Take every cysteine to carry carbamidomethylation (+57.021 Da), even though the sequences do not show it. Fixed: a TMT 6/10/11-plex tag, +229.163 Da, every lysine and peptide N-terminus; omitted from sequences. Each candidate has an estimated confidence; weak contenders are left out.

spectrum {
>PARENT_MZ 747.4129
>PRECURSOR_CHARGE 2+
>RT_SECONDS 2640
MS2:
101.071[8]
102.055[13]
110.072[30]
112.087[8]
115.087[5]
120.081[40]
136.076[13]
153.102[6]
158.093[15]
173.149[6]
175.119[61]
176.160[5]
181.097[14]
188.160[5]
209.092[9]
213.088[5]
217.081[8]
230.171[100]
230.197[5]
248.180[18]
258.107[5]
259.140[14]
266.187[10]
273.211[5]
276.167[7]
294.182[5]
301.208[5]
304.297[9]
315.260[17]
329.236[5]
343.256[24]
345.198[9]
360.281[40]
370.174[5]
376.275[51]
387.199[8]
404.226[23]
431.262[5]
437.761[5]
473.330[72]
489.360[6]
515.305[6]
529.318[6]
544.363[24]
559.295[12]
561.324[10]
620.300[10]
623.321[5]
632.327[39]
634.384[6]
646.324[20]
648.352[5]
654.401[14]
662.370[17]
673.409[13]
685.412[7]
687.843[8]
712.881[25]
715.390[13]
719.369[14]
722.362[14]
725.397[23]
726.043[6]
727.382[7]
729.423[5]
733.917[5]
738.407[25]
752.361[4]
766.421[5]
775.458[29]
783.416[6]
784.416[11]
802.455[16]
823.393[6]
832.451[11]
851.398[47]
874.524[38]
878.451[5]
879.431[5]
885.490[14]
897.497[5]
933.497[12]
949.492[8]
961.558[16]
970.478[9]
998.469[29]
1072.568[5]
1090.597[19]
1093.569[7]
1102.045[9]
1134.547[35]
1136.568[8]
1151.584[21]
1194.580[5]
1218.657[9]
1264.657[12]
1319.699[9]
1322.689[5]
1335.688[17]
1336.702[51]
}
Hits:
- LW(+31.99)TLVSEQTR | 90%
Error: +1.6 ppm
Matched intensity: 38%
Cleavages seen: 9 of 9
Precursor neutral mass: 1492.811 Da
Explained peaks:
101.071,immonium Q
102.055,immonium E
112.087,immonium R-NH3
158.093,y1-NH3
175.119,y1
230.171,cleaved tag
259.140,y2-NH3
276.167,y2
315.260,a1
343.256,b1
387.199,y3-NH3
404.226,y3
561.324,b2
620.300,y5
634.384,a3
662.370,b3
719.369,y6
738.407,p-H2O++
775.458,b4
832.451,y7
874.524,b5
933.497,y8
961.558,b6
1090.597,b7
1134.547,y9-NH3
1151.584,y9
1218.657,b8
1319.699,b9

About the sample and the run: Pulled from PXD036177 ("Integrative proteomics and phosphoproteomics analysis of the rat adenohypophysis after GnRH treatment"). organism=Rattus norvegicus. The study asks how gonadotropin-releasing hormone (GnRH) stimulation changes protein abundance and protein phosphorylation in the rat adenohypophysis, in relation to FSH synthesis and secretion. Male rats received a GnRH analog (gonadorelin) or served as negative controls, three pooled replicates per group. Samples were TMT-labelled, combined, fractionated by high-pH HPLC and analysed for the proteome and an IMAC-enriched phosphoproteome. Adenohypophysis lysed in 8 M urea, reduced, alkylated, trypsin digested, TMT labelled, high-pH reverse-phase fractionated, IMAC phosphopeptide enrichment; EASY-nLC 1200 nanoLC coupled to Q Exactive HF-X, DDA, MaxQuant. Experimental condition: material: adenohypophysis; multiplexed conditions: negative control and GnRH (gonadorelin) treated. The proteins underwent trypsin digestion. Tandem mass spectra were obtained by HCD.